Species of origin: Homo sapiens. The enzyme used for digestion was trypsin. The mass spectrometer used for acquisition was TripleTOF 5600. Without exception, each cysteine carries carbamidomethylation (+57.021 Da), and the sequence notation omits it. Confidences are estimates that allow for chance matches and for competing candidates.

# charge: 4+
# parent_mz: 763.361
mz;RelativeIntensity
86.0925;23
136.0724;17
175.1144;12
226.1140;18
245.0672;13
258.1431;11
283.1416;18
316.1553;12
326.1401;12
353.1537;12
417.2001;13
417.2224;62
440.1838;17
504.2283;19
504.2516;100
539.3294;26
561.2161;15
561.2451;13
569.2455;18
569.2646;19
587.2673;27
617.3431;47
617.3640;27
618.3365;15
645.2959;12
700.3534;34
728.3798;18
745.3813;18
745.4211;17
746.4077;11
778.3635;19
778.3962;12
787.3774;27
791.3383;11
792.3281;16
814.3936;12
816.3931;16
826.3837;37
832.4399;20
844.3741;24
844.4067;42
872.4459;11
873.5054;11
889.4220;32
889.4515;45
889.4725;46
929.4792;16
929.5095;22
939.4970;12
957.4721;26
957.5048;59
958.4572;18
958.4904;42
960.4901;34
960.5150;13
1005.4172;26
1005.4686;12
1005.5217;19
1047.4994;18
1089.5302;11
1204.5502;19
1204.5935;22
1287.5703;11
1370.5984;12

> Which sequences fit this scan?
SGAHSFISGLPQGYDTEVDEAGSQLSGGQR, probability 99%

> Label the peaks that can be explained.
504.25 is y5+ | 417.22 is y4+ | 617.34 is y6+ | 889.45 is y9+ | 844.41 is b9+ | 826.38 is b9-H2O+ | 960.49 is y10+ | 700.35 is b7+ | 587.27 is b6+ | 787.38 is b8+ | 957.47 is b10+ | 832.44 is y8+ | 1204.55 is y12+ | 745.38 is y7+ | 569.25 is b6-H2O+ | 728.38 is y7-NH3+ | 1047.50 is y20++ | 283.14 is int(PQG) | 440.18 is b5+ | 816.39 is y16-NH3++ | 929.48 is a10+ | 618.34 is y6+ isotope | 814.39 is y8-H2O+ | 175.11 is y1+ | 353.15 is b4+ | 939.50 is b10-H2O+ | 872.45 is y9-NH3+ | 1089.53 is y11+ | 258.14 is int(ISG)

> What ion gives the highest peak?
That peak, m/z 504.2516, is y5+: the last 5 residues (SGGQR), charge 1+.

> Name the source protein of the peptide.
Antigen peptide transporter 1 (TAP1, Q03518), residues 619 to 648.

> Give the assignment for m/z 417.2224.
The ion observed at m/z 417.2224 is y4+. It represents the last 4 residues (GGQR), charge 1+.